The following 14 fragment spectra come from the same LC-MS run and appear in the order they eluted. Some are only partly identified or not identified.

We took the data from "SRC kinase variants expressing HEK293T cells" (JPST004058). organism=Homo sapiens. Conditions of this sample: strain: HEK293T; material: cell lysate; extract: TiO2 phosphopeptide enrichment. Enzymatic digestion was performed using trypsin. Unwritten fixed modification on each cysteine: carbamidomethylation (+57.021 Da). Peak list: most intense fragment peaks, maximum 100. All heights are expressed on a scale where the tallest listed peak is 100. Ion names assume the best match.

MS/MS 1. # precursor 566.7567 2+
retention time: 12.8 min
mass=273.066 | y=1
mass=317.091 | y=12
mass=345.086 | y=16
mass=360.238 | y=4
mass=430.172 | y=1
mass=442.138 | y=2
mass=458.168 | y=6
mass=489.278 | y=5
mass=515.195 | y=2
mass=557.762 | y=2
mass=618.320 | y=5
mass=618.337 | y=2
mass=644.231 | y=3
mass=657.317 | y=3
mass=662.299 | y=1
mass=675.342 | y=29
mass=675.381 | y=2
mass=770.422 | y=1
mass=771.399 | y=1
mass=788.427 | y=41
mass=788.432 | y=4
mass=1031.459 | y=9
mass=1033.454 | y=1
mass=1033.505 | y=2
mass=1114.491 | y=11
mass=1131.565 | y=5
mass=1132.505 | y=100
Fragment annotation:
y3: 360.238
y4: 489.278
y5: 618.320
y6: 675.342
y7: 788.427
y8: 1031.459
b2: 345.086
b3: 458.168
b4: 515.195
b5: 644.231
y7-H2O: 770.422
y7-NH3: 771.399
a2: 317.091
a3: 430.172
precursor: 1132.505
Top hit: TY[+79.9663]LGEEGKR
Chance of being right: 99%
PTMs: phosphorylation on Y2
Bond coverage: 6 of 8
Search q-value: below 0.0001
Observed mass: 1131.499 Da

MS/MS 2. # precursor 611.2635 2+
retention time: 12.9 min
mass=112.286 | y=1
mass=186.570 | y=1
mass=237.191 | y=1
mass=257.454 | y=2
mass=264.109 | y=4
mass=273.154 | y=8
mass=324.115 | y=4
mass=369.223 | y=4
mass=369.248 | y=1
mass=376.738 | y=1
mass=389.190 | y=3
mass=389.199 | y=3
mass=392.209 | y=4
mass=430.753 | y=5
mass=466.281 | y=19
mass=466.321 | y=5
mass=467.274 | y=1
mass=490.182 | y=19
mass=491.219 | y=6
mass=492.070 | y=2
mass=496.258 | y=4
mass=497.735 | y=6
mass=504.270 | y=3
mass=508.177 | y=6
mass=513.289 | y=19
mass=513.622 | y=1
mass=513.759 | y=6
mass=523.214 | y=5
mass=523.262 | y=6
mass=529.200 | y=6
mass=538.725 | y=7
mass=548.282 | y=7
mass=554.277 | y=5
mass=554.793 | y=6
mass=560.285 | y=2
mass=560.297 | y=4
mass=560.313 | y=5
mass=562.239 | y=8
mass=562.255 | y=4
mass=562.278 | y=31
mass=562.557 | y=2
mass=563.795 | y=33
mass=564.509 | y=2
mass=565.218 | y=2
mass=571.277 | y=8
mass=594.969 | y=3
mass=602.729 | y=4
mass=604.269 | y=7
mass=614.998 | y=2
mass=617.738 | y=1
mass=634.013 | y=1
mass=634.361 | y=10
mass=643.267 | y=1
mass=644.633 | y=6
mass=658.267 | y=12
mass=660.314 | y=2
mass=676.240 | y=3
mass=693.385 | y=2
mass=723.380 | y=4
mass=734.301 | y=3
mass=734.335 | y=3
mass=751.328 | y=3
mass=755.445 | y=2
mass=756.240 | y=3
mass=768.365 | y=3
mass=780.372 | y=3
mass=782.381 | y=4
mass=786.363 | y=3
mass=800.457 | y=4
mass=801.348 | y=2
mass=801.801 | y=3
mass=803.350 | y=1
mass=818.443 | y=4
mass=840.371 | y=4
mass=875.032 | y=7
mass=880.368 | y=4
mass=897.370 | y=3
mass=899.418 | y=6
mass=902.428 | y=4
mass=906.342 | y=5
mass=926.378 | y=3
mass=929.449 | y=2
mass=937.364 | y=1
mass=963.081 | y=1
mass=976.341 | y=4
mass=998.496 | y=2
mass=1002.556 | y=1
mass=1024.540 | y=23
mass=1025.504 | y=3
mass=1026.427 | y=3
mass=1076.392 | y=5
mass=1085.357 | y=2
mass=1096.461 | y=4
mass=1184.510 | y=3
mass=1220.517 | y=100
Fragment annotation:
y3: 369.223
y4: 466.281
y6: 634.361
b6: 756.240
y8-H3PO4: 800.457
b4-H3PO4: 490.182
b6-H3PO4: 658.267
precursor-H3PO4²⁺: 562.278
Top hit: RS[+79.9663]PS[+79.9663]PAPPPR
Chance of being right: 90%
PTMs: phosphorylation on S2 and phosphorylation on S4
Bond coverage: 3 of 9
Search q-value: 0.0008
Observed mass: 1220.512 Da

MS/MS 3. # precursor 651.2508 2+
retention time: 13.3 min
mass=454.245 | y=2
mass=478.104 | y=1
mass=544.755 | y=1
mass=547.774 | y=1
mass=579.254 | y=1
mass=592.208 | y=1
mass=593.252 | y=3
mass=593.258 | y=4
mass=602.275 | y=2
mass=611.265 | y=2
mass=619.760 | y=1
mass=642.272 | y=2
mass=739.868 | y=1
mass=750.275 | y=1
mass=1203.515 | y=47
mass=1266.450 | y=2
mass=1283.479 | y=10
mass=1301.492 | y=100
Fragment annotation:
y4: 592.208
y6: 750.275
b4-H3PO4: 454.245
precursor: 1301.492
Top hit: RDS[+79.9663]LGTY[+79.9663]SSR
Chance of being right: 40%
Other possibilities: RDS[+79.9663]LGTYSS[+79.9663]R 5%; RDS[+79.9663]LGTYS[+79.9663]SR 5%; something else 50%
Positional isomers that this scan does not fully resolve.
Observed mass: 1300.487 Da

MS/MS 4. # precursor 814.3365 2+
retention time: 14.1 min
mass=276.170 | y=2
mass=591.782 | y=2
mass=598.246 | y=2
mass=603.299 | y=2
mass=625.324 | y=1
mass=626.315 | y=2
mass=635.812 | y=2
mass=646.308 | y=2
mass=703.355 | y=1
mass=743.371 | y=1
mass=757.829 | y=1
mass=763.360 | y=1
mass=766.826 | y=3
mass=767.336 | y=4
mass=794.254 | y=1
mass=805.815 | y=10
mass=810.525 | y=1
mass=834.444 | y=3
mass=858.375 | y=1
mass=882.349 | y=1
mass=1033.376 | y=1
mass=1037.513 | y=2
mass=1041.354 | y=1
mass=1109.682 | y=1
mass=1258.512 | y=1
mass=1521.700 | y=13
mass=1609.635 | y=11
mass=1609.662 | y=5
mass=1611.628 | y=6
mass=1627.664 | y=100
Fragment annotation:
y2: 276.170
y7: 834.444
y10²⁺: 591.782
b6: 794.254
y11-H2O²⁺: 626.315
b8-H2O: 1041.354
precursor-NH3²⁺: 805.815
precursor: 1627.664
Top hit: Y[+79.9663]DSFSNHQGVHTR
Chance of being right: 60%
Other possibilities: YDS[+79.9663]FSNHQGVHTR 25%; something else 15%
Positional isomers that this scan does not fully resolve.
Observed mass: 1626.658 Da

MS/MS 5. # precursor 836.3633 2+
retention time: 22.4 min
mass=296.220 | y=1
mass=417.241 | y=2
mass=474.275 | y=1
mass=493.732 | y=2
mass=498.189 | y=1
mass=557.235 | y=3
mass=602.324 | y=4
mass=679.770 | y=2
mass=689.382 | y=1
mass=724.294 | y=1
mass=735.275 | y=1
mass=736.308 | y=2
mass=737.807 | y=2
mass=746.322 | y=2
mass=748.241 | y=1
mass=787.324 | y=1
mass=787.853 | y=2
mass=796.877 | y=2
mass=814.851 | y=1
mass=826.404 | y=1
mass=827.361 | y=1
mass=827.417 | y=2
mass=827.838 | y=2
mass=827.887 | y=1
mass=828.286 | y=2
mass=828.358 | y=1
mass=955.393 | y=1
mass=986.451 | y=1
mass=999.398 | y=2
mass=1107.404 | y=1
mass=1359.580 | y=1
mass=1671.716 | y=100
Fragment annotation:
y3: 417.241
y4: 474.275
y5: 602.324
y7: 826.404
y8: 986.451
y8²⁺: 493.732
y10²⁺: 679.770
y11²⁺: 736.308
b4: 557.235
b6-H2O: 828.286
precursor-H2O²⁺: 827.361
precursor-NH3²⁺: 827.838
precursor: 1671.716
Top hit: VTLY[+79.9663]ECHSQGEIR
Chance of being right: 90%
PTMs: phosphorylation on Y4
Bond coverage: 8 of 12
Observed mass: 1670.712 Da

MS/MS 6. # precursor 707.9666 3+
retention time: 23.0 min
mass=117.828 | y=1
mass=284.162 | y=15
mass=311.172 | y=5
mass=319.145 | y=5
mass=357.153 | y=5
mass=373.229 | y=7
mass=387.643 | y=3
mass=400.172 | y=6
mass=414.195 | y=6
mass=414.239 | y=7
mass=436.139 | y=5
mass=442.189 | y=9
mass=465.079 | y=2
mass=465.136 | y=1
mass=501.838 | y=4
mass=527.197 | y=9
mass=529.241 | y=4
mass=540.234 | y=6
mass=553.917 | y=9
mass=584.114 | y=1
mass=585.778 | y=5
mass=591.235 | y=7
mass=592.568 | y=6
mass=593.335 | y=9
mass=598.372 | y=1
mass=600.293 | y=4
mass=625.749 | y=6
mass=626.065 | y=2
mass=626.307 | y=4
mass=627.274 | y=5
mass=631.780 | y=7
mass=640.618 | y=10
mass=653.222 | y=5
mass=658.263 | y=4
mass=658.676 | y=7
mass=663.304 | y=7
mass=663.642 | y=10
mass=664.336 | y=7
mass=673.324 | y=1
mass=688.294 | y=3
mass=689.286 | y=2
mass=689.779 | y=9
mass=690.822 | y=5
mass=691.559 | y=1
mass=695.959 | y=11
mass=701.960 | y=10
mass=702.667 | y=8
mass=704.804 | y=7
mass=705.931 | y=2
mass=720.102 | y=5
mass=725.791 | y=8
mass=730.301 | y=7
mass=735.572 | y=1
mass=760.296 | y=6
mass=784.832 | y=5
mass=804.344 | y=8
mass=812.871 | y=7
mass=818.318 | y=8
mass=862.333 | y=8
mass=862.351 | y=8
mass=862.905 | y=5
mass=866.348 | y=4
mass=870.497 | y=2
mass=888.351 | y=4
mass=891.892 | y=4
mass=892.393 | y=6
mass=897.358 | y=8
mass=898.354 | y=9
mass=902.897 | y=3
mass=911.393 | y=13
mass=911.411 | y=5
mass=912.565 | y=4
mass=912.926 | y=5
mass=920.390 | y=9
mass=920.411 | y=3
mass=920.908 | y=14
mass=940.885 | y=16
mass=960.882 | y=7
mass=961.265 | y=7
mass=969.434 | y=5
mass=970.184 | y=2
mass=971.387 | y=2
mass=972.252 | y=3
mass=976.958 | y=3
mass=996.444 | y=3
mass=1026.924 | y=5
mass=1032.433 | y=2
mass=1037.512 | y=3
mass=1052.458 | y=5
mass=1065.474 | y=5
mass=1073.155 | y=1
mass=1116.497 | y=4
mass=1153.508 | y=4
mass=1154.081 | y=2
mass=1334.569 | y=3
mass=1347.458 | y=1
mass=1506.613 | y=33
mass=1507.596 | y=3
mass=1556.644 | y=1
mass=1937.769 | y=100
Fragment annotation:
y3: 527.197
y6²⁺: 442.189
y7: 996.444
y9²⁺: 625.749
y10²⁺: 689.779
y12: 1506.613
y13²⁺: 818.318
y15²⁺: 897.358
y16²⁺: 940.885
y17: 1937.769
b8: 673.324
y6-NH3: 866.348
y8-H3PO4: 1065.474
y12-H3PO4²⁺: 704.804
y15-H2O²⁺: 888.351
y16-H3PO4²⁺: 891.892
y17-H3PO4²⁺: 920.390
y17-NH3²⁺: 960.882
y18-H3PO4²⁺: 976.958
b4-H2O: 311.172
precursor-H2O³⁺: 701.960
y16-H3PO4²⁺ isotope: 892.393
Top hit: AIGSASEGAQSS[+79.9663]LQEVY[+79.9663]HK
Chance of being right: 65%
Other possibilities: AIGSASEGAQS[+79.9663]SLQEVY[+79.9663]HK 30%
Positional isomers that this scan does not fully resolve.
Observed mass: 2120.878 Da

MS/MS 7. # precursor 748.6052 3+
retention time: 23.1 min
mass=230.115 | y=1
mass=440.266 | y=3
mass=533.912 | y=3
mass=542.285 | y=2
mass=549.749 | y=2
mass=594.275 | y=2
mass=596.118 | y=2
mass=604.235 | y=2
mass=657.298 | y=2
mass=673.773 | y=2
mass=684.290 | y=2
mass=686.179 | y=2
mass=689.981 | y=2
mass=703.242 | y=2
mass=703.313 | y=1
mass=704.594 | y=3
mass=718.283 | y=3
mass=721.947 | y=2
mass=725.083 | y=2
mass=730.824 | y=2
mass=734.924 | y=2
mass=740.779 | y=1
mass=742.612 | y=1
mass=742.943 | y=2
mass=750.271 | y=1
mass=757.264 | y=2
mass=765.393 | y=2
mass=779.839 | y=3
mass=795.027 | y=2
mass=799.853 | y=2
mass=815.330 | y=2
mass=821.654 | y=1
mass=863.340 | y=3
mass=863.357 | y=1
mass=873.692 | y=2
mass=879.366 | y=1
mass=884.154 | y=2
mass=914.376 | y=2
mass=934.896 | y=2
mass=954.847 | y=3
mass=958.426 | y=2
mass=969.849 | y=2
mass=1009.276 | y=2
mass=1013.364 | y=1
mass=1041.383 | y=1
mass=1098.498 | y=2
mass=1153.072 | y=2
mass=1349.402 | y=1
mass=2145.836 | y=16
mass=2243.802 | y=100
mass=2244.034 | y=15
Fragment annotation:
y4: 542.285
y9: 1098.498
y9²⁺: 549.749
y11²⁺: 657.298
y12²⁺: 730.824
y16²⁺: 954.847
y7-NH3: 879.366
b7-H3PO4: 686.179
precursor-H2O³⁺: 742.612
precursor: 2243.802
precursor-H2O³⁺ isotope: 742.943
Top hit: YGDGGS[+79.9663]S[+79.9663]FQSTTGHCVHMR
Chance of being right: 80%
Other possibilities: something else 20%
Observed mass: 2242.794 Da

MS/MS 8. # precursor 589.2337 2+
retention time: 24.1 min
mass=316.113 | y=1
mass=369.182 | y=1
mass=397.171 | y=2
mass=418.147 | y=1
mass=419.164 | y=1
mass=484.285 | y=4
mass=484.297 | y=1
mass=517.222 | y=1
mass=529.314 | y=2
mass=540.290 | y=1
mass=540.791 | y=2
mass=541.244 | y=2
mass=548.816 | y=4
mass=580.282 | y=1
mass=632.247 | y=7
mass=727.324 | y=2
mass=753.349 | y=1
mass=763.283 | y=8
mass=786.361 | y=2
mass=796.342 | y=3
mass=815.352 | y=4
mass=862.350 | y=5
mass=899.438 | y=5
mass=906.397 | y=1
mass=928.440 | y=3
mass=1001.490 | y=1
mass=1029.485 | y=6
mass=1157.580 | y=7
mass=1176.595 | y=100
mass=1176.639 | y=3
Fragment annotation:
y2: 418.147
y4: 632.247
y5: 763.283
y6: 862.350
b3: 316.113
b4-H2O: 397.171
Top hit: EGEVMDVY[+79.9663]R
Chance of being right: 90%
PTMs: phosphorylation on Y8
Bond coverage: 4 of 8
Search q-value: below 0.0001
Observed mass: 1176.453 Da

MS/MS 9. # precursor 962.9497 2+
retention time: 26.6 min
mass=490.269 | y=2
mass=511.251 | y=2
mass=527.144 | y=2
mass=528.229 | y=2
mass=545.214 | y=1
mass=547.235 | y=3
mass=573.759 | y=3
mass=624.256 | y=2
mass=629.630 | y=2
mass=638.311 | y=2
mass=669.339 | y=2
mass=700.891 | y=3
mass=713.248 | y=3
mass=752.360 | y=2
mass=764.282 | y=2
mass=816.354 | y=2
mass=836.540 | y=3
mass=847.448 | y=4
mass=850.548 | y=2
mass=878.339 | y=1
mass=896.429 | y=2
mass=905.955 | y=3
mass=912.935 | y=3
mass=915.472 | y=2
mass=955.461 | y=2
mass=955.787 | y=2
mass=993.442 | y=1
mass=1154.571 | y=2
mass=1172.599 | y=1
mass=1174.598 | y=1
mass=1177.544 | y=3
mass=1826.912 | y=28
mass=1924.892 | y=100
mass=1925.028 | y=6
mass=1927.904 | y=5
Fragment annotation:
y5: 490.269
b4: 527.144
y11-NH3: 1154.571
b5-H3PO4: 528.229
b12-H3PO4²⁺: 669.339
precursor: 1924.892
Top hit: S[+79.9663]TEEVKPIDENLGQTGK
Chance of being right: 50%
Other possibilities: ST[+79.9663]EEVKPIDENLGQTGK 10%; something else 40%
Positional isomers that this scan does not fully resolve.
Observed mass: 1923.885 Da

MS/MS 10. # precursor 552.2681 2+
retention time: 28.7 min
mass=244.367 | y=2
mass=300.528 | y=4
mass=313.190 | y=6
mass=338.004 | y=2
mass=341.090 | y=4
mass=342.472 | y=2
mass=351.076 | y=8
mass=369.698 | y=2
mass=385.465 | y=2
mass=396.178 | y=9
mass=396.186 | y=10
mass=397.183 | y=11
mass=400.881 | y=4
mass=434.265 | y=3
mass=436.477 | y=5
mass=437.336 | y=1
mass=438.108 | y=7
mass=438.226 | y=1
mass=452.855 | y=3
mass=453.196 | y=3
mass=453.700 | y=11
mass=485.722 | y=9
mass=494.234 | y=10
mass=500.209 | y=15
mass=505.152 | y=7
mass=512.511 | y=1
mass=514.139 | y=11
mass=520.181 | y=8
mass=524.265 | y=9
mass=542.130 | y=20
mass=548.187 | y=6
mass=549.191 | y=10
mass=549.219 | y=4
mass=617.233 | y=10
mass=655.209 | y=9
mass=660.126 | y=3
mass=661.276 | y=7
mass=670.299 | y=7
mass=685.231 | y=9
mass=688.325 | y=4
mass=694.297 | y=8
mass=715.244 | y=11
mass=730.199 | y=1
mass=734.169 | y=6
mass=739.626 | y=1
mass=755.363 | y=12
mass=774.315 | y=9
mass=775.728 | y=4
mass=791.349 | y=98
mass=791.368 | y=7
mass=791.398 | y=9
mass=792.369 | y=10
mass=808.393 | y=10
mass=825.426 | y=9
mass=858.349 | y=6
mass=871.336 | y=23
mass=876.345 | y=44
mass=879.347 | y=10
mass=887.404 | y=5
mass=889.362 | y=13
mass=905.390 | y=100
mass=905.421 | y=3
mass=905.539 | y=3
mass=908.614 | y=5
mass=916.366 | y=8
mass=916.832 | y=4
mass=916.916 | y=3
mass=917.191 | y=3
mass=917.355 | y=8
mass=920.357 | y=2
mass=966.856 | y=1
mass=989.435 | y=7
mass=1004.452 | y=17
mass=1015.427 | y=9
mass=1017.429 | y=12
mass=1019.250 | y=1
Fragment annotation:
y4: 694.297
y5: 791.349
y5²⁺: 396.178
y6: 905.390
y6²⁺: 453.196
y7: 1004.452
b3: 313.190
y5-NH3: 774.315
int. YY[+79.9663]L: 520.181
int. PYY[+79.9663]L: 617.233
Top hit: VVNPYY[+79.9663]LR
Chance of being right: 50%
Other possibilities: VVNPY[+79.9663]YLR 45%
Positional isomers that this scan does not fully resolve.
Observed mass: 1102.522 Da

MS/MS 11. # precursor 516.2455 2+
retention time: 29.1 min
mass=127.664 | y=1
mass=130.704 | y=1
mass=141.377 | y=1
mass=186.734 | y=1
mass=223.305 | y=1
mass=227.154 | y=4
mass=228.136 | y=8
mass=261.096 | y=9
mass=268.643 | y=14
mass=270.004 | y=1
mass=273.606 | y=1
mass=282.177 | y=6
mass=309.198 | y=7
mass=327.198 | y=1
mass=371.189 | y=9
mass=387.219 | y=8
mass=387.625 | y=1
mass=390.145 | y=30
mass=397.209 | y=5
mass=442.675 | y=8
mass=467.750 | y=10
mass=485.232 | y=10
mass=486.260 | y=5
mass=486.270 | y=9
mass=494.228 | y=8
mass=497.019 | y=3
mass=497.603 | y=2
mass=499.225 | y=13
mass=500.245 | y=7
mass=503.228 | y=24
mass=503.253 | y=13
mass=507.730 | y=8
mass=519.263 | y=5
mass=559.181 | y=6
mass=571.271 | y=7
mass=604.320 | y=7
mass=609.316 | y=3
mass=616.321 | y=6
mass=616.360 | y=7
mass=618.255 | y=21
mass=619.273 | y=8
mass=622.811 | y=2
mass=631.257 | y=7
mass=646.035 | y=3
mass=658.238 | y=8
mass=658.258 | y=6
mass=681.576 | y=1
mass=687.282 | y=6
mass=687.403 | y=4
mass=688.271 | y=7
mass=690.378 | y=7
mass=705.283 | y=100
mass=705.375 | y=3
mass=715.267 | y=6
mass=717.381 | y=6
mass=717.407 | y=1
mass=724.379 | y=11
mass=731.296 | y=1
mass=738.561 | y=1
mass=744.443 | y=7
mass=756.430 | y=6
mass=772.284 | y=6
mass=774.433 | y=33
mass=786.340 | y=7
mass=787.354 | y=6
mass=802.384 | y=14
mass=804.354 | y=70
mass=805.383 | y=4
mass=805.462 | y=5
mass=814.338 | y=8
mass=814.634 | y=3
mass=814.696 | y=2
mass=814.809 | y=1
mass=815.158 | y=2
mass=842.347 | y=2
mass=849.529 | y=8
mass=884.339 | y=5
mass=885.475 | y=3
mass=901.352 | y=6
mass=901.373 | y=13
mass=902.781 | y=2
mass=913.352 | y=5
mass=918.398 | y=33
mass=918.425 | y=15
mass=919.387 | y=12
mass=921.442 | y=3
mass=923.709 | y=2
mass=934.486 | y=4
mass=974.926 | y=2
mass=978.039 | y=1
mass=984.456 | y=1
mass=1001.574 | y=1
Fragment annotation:
y2: 390.145
y3: 503.228
y4: 618.255
y5: 705.283
y6: 804.354
y7: 918.398
b2: 228.136
b3: 327.198
y5-H2O: 687.282
y5-NH3: 688.271
y6-H2O: 786.340
y7-NH3: 901.373
b4-NH3: 397.209
precursor-NH3²⁺: 507.730
int. SDLY[+79.9663]: 559.181
Top hit: LNVSDLY[+79.9663]K
Chance of being right: 99%
PTMs: phosphorylation on Y7
Bond coverage: 6 of 7
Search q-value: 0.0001
Observed mass: 1030.476 Da

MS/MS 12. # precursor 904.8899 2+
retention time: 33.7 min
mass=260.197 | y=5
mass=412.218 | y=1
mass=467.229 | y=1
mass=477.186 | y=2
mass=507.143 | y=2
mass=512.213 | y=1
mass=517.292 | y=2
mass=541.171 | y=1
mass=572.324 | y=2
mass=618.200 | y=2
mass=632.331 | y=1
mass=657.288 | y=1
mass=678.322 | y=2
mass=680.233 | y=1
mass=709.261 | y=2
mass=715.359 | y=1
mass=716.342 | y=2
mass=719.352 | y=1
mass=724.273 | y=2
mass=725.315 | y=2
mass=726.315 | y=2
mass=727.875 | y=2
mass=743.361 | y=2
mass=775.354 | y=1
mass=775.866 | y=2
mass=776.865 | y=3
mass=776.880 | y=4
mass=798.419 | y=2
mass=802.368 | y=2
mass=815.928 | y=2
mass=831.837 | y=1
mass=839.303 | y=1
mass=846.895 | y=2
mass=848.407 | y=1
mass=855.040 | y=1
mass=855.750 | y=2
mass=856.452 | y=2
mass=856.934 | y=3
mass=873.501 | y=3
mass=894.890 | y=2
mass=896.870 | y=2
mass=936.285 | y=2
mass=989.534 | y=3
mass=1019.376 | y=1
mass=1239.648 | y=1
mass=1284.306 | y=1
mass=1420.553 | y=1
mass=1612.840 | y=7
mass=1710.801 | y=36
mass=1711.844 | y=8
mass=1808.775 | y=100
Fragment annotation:
y2: 260.197
y4: 517.292
y5: 632.331
y7: 873.501
y11²⁺: 678.322
b5: 541.171
b8: 936.285
b12: 1420.553
b14²⁺: 831.837
y13-H3PO4²⁺: 776.865
b13-H3PO4²⁺: 726.315
precursor: 1808.775
Top hit: SAS[+79.9663]QSS[+79.9663]LDKLDQELK
Chance of being right: 50%
Other possibilities: S[+79.9663]ASQSS[+79.9663]LDKLDQELK 15%; SAS[+79.9663]QS[+79.9663]SLDKLDQELK 10%; SASQS[+79.9663]S[+79.9663]LDKLDQELK 5%; something else 20%
Positional isomers that this scan does not fully resolve.
Observed mass: 1807.765 Da

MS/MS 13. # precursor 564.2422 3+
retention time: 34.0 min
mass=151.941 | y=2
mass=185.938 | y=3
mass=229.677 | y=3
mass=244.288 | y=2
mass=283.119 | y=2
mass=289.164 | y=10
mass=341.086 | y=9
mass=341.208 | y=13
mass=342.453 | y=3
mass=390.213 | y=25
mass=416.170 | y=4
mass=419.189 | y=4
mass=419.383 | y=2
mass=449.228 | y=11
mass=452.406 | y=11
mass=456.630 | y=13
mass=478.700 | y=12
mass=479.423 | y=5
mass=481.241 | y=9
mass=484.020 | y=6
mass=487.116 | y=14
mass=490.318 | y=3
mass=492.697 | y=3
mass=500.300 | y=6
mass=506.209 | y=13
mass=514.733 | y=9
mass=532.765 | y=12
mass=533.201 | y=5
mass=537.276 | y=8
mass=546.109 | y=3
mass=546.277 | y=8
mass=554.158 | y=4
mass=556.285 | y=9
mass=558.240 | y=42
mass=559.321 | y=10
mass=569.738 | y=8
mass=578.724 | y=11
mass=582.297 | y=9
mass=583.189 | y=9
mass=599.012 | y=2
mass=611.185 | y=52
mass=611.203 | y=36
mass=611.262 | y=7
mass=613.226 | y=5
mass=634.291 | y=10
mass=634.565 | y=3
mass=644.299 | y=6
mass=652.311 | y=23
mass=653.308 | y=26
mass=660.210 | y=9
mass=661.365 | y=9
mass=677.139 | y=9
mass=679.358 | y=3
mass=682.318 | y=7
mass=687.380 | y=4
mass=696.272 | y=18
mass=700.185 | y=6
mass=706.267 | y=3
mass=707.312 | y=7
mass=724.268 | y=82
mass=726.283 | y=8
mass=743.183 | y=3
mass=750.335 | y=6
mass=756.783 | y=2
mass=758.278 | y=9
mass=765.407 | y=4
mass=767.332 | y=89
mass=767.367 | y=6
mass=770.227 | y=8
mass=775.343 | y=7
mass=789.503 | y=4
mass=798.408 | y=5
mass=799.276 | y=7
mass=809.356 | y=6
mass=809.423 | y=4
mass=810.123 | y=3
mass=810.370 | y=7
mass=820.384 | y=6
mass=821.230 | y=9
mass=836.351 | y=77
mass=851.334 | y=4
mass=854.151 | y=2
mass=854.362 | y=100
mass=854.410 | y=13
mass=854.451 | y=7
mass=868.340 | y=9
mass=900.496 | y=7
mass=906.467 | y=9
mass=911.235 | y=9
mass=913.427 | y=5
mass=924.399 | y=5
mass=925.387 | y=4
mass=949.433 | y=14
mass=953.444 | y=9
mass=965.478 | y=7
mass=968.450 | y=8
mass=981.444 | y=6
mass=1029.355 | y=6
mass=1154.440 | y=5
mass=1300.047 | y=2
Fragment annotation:
y2: 289.164
y3: 390.213
y4: 537.276
y5: 652.311
y6: 767.332
y7: 854.362
b4: 611.185
b5: 724.268
b6²⁺: 419.189
b7: 924.399
b9: 1154.440
y5-H2O: 634.291
y7-H2O: 836.351
y8-H2O: 949.433
b5-H2O: 706.267
a4: 583.189
a5: 696.272
precursor-H2O³⁺: 558.240
Top hit: HY[+79.9663]TELLSDDFTNR
Chance of being right: 99%
PTMs: phosphorylation on Y2
Bond coverage: 8 of 12
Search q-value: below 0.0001
Observed mass: 1689.705 Da

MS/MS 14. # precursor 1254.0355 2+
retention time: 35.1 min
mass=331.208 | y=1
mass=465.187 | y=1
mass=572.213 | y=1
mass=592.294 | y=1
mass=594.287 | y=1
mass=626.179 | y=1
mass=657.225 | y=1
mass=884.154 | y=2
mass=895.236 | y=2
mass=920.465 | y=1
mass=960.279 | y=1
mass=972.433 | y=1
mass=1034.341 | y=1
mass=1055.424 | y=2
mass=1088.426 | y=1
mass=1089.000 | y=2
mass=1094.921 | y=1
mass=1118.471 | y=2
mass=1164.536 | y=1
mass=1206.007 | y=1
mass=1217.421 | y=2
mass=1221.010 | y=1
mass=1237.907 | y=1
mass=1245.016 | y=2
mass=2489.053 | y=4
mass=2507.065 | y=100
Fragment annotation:
y3: 331.208
y5: 592.294
y8: 920.465
y10: 1164.536
precursor-H2O²⁺: 1245.016
precursor: 2507.065
Top hit: VLGENY[+79.9663]TLEDEEDSQICTVGR
Chance of being right: 55%
Other possibilities: VLGENYT[+79.9663]LEDEEDSQICTVGR 5%; something else 40%
Positional isomers that this scan does not fully resolve.
Observed mass: 2506.056 Da